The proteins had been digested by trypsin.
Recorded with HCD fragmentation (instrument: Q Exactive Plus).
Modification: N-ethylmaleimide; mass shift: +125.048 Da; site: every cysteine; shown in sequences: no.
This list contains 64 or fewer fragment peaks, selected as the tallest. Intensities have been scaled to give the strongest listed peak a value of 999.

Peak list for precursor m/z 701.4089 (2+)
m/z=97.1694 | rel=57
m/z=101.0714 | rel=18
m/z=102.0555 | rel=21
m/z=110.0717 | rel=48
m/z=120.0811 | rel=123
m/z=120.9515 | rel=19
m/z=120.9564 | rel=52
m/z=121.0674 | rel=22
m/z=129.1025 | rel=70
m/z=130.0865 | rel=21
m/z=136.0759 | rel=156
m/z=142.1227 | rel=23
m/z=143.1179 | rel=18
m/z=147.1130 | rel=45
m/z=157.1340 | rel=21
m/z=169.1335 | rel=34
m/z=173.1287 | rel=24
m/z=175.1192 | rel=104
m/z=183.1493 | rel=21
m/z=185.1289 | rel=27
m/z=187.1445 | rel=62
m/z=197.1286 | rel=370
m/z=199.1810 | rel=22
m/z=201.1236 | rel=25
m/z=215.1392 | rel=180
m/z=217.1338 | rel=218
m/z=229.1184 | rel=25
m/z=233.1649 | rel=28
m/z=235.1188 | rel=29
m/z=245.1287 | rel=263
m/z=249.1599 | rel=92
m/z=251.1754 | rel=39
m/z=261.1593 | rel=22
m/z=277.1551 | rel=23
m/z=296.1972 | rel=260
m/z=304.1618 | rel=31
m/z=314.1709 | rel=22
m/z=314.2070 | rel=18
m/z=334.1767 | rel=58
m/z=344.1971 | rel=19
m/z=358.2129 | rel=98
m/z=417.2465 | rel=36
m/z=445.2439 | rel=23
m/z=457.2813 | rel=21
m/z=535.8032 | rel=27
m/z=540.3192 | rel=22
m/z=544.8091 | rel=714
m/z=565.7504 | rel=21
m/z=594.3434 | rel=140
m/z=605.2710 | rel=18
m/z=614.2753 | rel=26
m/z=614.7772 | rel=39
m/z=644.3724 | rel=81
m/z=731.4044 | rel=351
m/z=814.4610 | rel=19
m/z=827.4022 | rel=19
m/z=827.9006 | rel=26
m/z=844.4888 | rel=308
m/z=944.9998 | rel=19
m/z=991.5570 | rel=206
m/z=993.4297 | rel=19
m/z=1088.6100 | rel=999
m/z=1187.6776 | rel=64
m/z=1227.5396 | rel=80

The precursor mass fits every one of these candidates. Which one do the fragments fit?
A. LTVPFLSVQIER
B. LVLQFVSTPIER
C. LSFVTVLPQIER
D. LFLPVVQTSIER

A

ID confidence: 99%
Identified fragments: 101.0714 -> Imm-Q, 102.0555 -> Imm-E, 120.0811 -> Imm-F, 173.1287 -> TV-CO internal, 175.1192 -> y1, 187.1445 -> a2, 197.1286 -> b2-H2O, 201.1236 -> TV internal, 215.1392 -> b2, 217.1338 -> PF-CO internal, 233.1649 -> FL-CO internal, 245.1287 -> PF internal, 261.1593 -> FL internal, 296.1972 -> b3-H2O, 304.1618 -> y2, 314.2070 -> b3, 344.1971 -> VPF internal, 358.2129 -> PFL internal, 417.2465 -> y3, 445.2439 -> TVPF internal, 457.2813 -> VPFL internal, 535.8032 -> y9-H2O²⁺, 540.3192 -> b5-H2O, 544.8091 -> y9²⁺, 594.3434 -> y10²⁺, 644.3724 -> y5, 731.4044 -> y6, 844.4888 -> y7, 991.5570 -> y8, 1088.6100 -> y9, 1187.6776 -> y10